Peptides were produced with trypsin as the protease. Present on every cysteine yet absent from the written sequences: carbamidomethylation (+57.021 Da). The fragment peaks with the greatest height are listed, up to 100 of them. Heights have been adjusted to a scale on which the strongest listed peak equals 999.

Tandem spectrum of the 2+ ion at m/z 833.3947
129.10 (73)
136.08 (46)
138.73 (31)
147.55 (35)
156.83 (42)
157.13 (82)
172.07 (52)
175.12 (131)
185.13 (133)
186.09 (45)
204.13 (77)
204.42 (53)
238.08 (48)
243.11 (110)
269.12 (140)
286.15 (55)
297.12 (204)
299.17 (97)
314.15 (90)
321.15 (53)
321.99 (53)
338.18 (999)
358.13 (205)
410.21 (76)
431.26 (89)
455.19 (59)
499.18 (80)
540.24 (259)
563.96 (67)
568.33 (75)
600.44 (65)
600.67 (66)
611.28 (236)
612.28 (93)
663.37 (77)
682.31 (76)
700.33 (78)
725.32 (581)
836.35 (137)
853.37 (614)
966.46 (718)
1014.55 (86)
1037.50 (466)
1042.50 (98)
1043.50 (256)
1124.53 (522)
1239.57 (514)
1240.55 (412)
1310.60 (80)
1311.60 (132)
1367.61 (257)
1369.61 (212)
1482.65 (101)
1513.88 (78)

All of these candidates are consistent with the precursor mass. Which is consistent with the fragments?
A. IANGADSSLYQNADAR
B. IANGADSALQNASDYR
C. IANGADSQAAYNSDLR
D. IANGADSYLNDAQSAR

B (IANGADSALQNASDYR).

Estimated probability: 0.99
Ions assigned: Imm-Y = 136.08, a2+ = 157.13, int(NG) = 172.07, y1+ = 175.12, b2+ = 185.13, int(AN) = 186.09, int(QN) = 243.11, b3+ = 299.17, int(QNA) = 314.15, y2-NH3+ = 321.15, y2+ = 338.18, int(NGAD) = 358.13, b5-NH3+ = 410.21, y4+ = 540.24, y5+ = 611.28, b8-H2O+ = 682.31, b8+ = 700.33, y6+ = 725.32, y7-NH3+ = 836.35, y7+ = 853.37, y8+ = 966.46, y9+ = 1037.50, y10+ = 1124.53, y11+ = 1239.57, y12+ = 1310.60, b14-NH3+ = 1311.60, y13+ = 1367.61